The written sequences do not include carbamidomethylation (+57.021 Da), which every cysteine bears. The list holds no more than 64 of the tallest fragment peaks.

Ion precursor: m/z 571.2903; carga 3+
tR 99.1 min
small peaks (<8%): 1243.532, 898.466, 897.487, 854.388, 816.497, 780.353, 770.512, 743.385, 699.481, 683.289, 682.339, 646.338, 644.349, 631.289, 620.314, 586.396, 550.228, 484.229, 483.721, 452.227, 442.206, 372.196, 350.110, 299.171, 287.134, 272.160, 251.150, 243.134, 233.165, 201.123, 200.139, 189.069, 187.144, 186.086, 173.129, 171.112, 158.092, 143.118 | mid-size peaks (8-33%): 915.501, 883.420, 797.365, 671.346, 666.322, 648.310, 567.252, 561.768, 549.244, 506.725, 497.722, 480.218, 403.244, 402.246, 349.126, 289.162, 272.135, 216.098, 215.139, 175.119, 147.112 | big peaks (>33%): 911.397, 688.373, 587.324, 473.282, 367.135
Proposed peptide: DNHISVMGGITNAINR [0.99]
PTMs: none; Molecular formula: C70H118N24O24S; Calculated monoisotopic mass: 1710.8472 Da; Error: +1.1 ppm; Intensity explained: 81%; Bonds covered: 13 of 15; Organism: Bdellovibrio bacteriovorus; Observed mass: 1710.849 Da; Order not shown by the fragments: D1-H3
Peak identities: 143.118 (internal GI-CO), 158.092 (y1-NH3+), 171.112 (internal GI), 173.129 (internal IS-CO), 175.119 (y1+), 186.086 (internal NA), 187.144 (internal IT-CO), 189.069 (internal MG), 201.123 (internal IS), 215.139 (internal IT), 216.098 (internal TN), 251.150 (internal HI), 272.135 (y2-NH3+), 272.160 (internal GIT), 287.134 (internal TNA), 289.162 (y2+), 299.171 (internal NAI), 349.126 (b3-H2O+), 350.110 (b3-NH3+), 367.135 (b3+), 402.246 (y3+), 452.227 (a4+), 473.282 (y4+), 480.218 (b4+), 549.244 (b5-H2O+), 550.228 (b5-NH3+), 567.252 (b5+), 587.324 (y5+), 648.310 (b6-H2O+), 666.322 (b6+), 671.346 (y6-NH3+), 688.373 (y6+), 797.365 (b7+), 854.388 (b8+), 897.487 (y9-H2O+), 898.466 (y9-NH3+), 911.397 (b9+), 915.501 (y9+)

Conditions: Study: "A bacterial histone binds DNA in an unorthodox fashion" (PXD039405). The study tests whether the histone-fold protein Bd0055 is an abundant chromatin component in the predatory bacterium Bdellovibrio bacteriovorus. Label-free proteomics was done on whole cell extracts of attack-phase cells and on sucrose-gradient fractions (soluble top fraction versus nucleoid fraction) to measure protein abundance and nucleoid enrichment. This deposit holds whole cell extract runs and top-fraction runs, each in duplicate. Sample conditions: organism: Bdellovibrio bacteriovorus; material: cells; extract: whole cell extract; method: Q Exactive, HCD, 120 min gradient. The protease here was trypsin. Precursor fragmentation: HCD.